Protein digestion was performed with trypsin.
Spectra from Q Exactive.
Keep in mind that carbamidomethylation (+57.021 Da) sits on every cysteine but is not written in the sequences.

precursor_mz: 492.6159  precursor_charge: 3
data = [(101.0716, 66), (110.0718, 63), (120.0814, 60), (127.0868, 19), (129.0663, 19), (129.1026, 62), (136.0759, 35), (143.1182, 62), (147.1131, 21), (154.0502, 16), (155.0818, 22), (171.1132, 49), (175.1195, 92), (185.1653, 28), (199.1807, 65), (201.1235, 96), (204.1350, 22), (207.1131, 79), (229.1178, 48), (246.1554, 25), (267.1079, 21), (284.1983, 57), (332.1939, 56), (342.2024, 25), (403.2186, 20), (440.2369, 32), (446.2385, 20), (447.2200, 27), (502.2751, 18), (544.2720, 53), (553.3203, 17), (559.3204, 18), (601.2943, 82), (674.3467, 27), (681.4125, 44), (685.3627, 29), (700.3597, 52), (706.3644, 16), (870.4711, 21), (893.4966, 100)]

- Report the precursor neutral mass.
  1474.826 Da, i.e. (m/z − 1.00728) × 3.

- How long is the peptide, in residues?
  12 residues.

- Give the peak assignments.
  893.4966  y7
175.1195  y1
101.0716  Q immonium
199.1807  a2
110.0718  H immonium
681.4125  y5
440.2369  y3
342.2024  b3
502.2751  y8-H2O++
553.3203  y4

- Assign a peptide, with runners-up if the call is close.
  - ILDIQPDKLHQR (0.98)

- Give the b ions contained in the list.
  b3.

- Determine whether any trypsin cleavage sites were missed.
  The chain stayed uncut after K8, which makes 1.